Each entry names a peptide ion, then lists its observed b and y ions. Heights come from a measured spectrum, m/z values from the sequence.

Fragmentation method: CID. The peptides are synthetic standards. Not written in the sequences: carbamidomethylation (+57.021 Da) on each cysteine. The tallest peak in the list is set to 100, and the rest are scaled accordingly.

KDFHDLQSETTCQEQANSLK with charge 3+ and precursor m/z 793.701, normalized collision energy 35
m=244.1292 i=10 "b2",
m=260.1969 i=10 "y2",
m=266.6581 i=2 "y5++",
m=322.1454 i=5 "b5++",
m=330.6874 i=2 "y6++",
m=347.2289 i=27 "y3",
m=378.6874 i=2 "b6++",
m=391.1976 i=7 "b3",
m=395.2087 i=2 "y7++",
m=442.7167 i=20 "b7++",
m=459.2380 i=7 "y8++",
m=461.2718 i=39 "y4",
m=486.2327 i=17 "b8++",
m=528.2565 i=34 "b4",
m=532.3090 i=68 "y5",
m=539.2533 i=39 "y9++",
m=550.7540 i=44 "b9++",
m=589.7772 i=29 "y10++",
m=601.2778 i=59 "b10++",
m=640.3010 i=34 "y11++",
m=643.2834 i=100 "b5",
m=651.8017 i=88 "b11++",
m=660.3675 i=93 "y6",
m=704.8223 i=20 "y12++",
m=731.8170 i=71 "b12++",
m=748.3383 i=49 "y13++",
m=756.3675 i=51 "b6",
m=812.3676 i=12 "y14++",
m=860.3676 i=93 "b14++",
m=868.9096 i=29 "y15++",
m=884.4261 i=54 "b7",
m=917.4687 i=95 "y8",
m=924.3969 i=76 "b15++",
m=926.4231 i=15 "y16++",
m=959.9154 i=63 "b16++",
m=971.4581 i=20 "b8",
m=1016.9369 i=76 "b17++",
m=1060.4529 i=66 "b18++",
m=1068.4867 i=37 "y18++",
m=1077.4994 i=100 "y9",
m=1100.5007 i=51 "b9",
m=1116.9950 i=88 "b19++",
m=1126.0002 i=17 "y19++",
m=1178.5470 i=41 "y10",
m=1201.5483 i=24 "b10",
m=1279.5947 i=32 "y11",
m=1302.5961 i=12 "b11",
m=1495.6693 i=7 "y13"

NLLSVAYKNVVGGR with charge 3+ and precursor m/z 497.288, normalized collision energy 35
m=228.1343 i=12 "b2",
m=289.1619 i=11 "y3",
m=341.2183 i=9 "b3",
m=365.2219 i=2 "y7++",
m=388.2303 i=22 "y4",
m=428.2504 i=2 "b4",
m=445.2607 i=5 "b8++",
m=446.7536 i=6 "y8++",
m=482.2722 i=9 "y9++",
m=487.2987 i=2 "y5",
m=502.2822 i=2 "b9++",
m=527.3188 i=1 "b5",
m=531.8063 i=6 "y10++",
m=551.8164 i=13 "b10++",
m=575.3224 i=35 "y11++",
m=598.3559 i=1 "b6",
m=601.3416 i=23 "y6",
m=629.8613 i=1 "b12++",
m=631.8644 i=100 "y12++",
m=688.4064 i=2 "y13++",
m=761.4192 i=1 "b7",
m=889.5142 i=1 "b8",
m=1003.5571 i=3 "b9",
m=1102.6255 i=2 "b10"

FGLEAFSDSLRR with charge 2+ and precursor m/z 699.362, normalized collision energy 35
m=205.0972 i=2 "b2",
m=318.1812 i=7 "b3",
m=331.2201 i=2 "y2",
m=367.2012 i=2 "y6++",
m=440.7354 i=4 "y7++",
m=444.3041 i=2 "y3",
m=447.2238 i=9 "b4",
m=476.2540 i=65 "y8++",
m=518.2609 i=10 "b5",
m=531.3362 i=100 "y4",
m=540.7753 i=10 "y9++",
m=597.3173 i=13 "y10++",
m=612.3064 i=2 "b11++",
m=625.8280 i=12 "y11++",
m=646.3631 i=6 "y5",
m=665.3293 i=9 "b6",
m=733.3951 i=7 "y6",
m=752.3614 i=2 "b7",
m=867.3883 i=27 "b8",
m=880.4636 i=6 "y7",
m=951.5007 i=5 "y8",
m=1080.5432 i=2 "y9",
m=1223.6055 i=28 "b11",
m=1250.6488 i=2 "y11"

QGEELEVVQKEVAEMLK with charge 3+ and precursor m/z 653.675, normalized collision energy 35
m=391.2374 i=10 "y3",
m=474.2652 i=17 "y8++",
m=520.2800 i=10 "y4",
m=538.2944 i=10 "y9++",
m=587.8287 i=37 "y10++",
m=591.3171 i=37 "y5",
m=635.3197 i=13 "b11++",
m=637.3629 i=63 "y11++",
m=690.3855 i=23 "y6",
m=701.8842 i=100 "y12++",
m=758.4262 i=70 "y13++",
m=784.8937 i=3 "b14++",
m=785.3676 i=3 "b7",
m=819.4280 i=20 "y7",
m=822.9475 i=37 "y14++",
m=887.4688 i=17 "y15++",
m=906.9561 i=3 "b16++",
m=915.9795 i=13 "y16++",
m=947.5230 i=7 "y8"

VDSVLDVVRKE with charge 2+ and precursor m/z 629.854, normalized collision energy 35
m=215.1026 i=6 "b2",
m=276.1554 i=8 "y2",
m=302.1347 i=8 "b3",
m=373.2138 i=8 "y6++",
m=401.2031 i=6 "b4",
m=429.7558 i=8 "y7++",
m=432.2565 i=17 "y3",
m=479.2900 i=8 "y8++",
m=492.2797 i=3 "b9++",
m=514.2871 i=11 "b5",
m=522.8060 i=100 "y9++",
m=531.3250 i=22 "y4",
m=556.3271 i=28 "b10++",
m=580.3195 i=22 "y10++",
m=728.3825 i=6 "b7",
m=745.4203 i=50 "y6",
m=858.5043 i=50 "y7",
m=957.5728 i=3 "y8",
m=983.5520 i=17 "b9",
m=1044.6047 i=8 "y9",
m=1111.6470 i=6 "b10"

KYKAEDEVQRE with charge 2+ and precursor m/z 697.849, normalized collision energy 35
m=292.1656 i=14 "b2",
m=304.1616 i=5 "y2",
m=388.1827 i=2 "y6++",
m=420.2605 i=10 "b3",
m=432.2201 i=11 "y3",
m=491.2976 i=4 "b4",
m=531.2885 i=18 "y4",
m=552.2700 i=47 "y9++",
m=620.3402 i=12 "b5",
m=624.3226 i=38 "b10++",
m=633.8017 i=90 "y10++",
m=660.3311 i=61 "y5",
m=735.3672 i=37 "b6",
m=775.3581 i=40 "y6",
m=864.4098 i=10 "b7",
m=904.4007 i=39 "y7",
m=963.4782 i=8 "b8",
m=975.4378 i=100 "y8",
m=1091.5367 i=4 "b9",
m=1103.5327 i=28 "y9",
m=1247.6378 i=2 "b10",
m=1266.5961 i=17 "y10"

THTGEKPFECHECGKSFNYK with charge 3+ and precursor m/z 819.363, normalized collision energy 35
m=239.1139 i=8 "b2",
m=310.1761 i=2 "y2",
m=329.6634 i=2 "y5++",
m=340.1616 i=8 "b3",
m=424.2191 i=6 "y3",
m=502.2369 i=2 "y8++",
m=514.2458 i=2 "b9++",
m=526.2256 i=12 "b5",
m=566.7582 i=6 "y9++",
m=571.2875 i=8 "y4",
m=594.2611 i=4 "b10++",
m=635.2877 i=10 "y10++",
m=654.3206 i=31 "b6",
m=658.3195 i=15 "y5",
m=662.7906 i=6 "b11++",
m=715.3030 i=17 "y11++",
m=727.3119 i=27 "b12++",
m=751.3734 i=2 "b7",
m=779.8243 i=29 "y12++",
m=786.4145 i=19 "y6",
m=807.3272 i=100 "b13++",
m=835.8380 i=2 "b14++",
m=843.4359 i=10 "y7",
m=853.3585 i=4 "y13++",
m=898.4418 i=4 "b8",
m=899.8854 i=12 "b15++",
m=901.8849 i=48 "y14++",
m=943.4014 i=2 "b16++",
m=965.9324 i=10 "y15++",
m=1003.4666 i=21 "y8",
m=1027.4844 i=15 "b9",
m=1030.4536 i=4 "y16++",
m=1058.9644 i=67 "y17++",
m=1073.9572 i=13 "b18++",
m=1109.4883 i=100 "y18++",
m=1132.5092 i=10 "y9",
m=1187.5150 i=4 "b10",
m=1269.5681 i=4 "y10",
m=1324.5739 i=4 "b11"

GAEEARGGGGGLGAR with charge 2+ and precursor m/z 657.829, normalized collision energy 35
m=258.1085 i=2 "b3",
m=303.1775 i=3 "y3",
m=322.6774 i=2 "y8++",
m=387.1510 i=2 "b4",
m=416.2616 i=2 "y4",
m=429.2386 i=3 "y10++",
m=458.1881 i=2 "b5",
m=464.7572 i=100 "y11++",
m=473.2831 i=4 "y5",
m=529.2785 i=38 "y12++",
m=530.3045 i=27 "y6",
m=535.2547 i=2 "b13++",
m=570.7733 i=2 "b14++",
m=587.3260 i=10 "y7",
m=593.7998 i=5 "y13++",
m=614.2892 i=17 "b6",
m=629.3184 i=3 "y14++",
m=644.3475 i=16 "y8",
m=671.3107 i=2 "b7",
m=701.3689 i=80 "y9",
m=728.3322 i=3 "b8",
m=785.3536 i=3 "b9",
m=842.3751 i=4 "b10",
m=899.3966 i=8 "b11",
m=1012.4807 i=14 "b12",
m=1069.5021 i=9 "b13",
m=1140.5392 i=17 "b14"

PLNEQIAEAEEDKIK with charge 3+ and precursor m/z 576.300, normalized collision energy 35
m=211.1441 i=4 "b2",
m=260.1969 i=2 "y2",
m=325.1870 i=3 "b3",
m=388.2918 i=5 "y3",
m=416.7242 i=10 "y7++",
m=454.2296 i=3 "b4",
m=481.2455 i=4 "y8++",
m=503.3188 i=5 "y4",
m=516.7640 i=5 "y9++",
m=582.2882 i=9 "b5",
m=632.3614 i=9 "y5",
m=637.3353 i=2 "y11++",
m=695.3723 i=14 "b6",
m=701.8566 i=5 "y12++",
m=758.8781 i=100 "y13++",
m=761.4039 i=12 "y6",
m=766.4094 i=6 "b7",
m=790.8937 i=4 "b14++",
m=815.4202 i=33 "y14++",
m=832.4411 i=13 "y7",
m=895.4520 i=8 "b8",
m=961.4836 i=10 "y8",
m=966.4891 i=2 "b9",
m=1032.5208 i=6 "y9"

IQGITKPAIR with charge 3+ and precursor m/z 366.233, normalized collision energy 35
m=175.1190 i=3 "y1",
m=228.6501 i=12 "y4++",
m=242.1499 i=15 "b2",
m=288.2030 i=6 "y2",
m=292.6976 i=1 "y5++",
m=299.1714 i=2 "b3",
m=321.2027 i=3 "b6++",
m=343.2214 i=8 "y6++",
m=359.2401 i=1 "y3",
m=399.7634 i=3 "y7++",
m=405.2476 i=1 "b8++",
m=412.2554 i=2 "b4",
m=428.2742 i=100 "y8++",
m=456.2929 i=15 "y4",
m=461.7896 i=9 "b9++",
m=492.3035 i=28 "y9++",
m=513.3031 i=9 "b5",
m=584.3879 i=1 "y5",
m=641.3981 i=1 "b6"

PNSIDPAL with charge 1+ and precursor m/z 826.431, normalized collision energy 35
m=299.1350 i=5 "b3",
m=300.1918 i=6 "y3",
m=412.2191 i=4 "b4",
m=415.2187 i=7 "y4",
m=527.2460 i=100 "b5",
m=528.3028 i=4 "y5",
m=615.3348 i=2 "y6",
m=624.2988 i=1 "b6",
m=695.3359 i=23 "b7"

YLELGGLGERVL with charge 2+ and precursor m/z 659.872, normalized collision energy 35
m=231.1703 i=4 "y2",
m=277.1547 i=24 "b2",
m=343.7134 i=3 "y6++",
m=387.2714 i=13 "y3",
m=406.1973 i=35 "b3",
m=457.2769 i=3 "y9++",
m=516.3140 i=13 "y4",
m=519.2813 i=24 "b4",
m=521.7982 i=14 "y10++",
m=544.7904 i=86 "b10++",
m=573.3355 i=77 "y5",
m=576.3028 i=11 "b5",
m=578.3402 i=6 "y11++",
m=594.3246 i=100 "b11++",
m=633.3243 i=11 "b6",
m=686.4196 i=14 "y6",
m=743.4410 i=39 "y7",
m=746.4083 i=33 "b7",
m=800.4625 i=78 "y8",
m=803.4298 i=7 "b8",
m=913.5466 i=51 "y9",
m=932.4724 i=10 "b9",
m=1042.5891 i=40 "y10",
m=1088.5735 i=18 "b10",
m=1187.6418 i=4 "b11"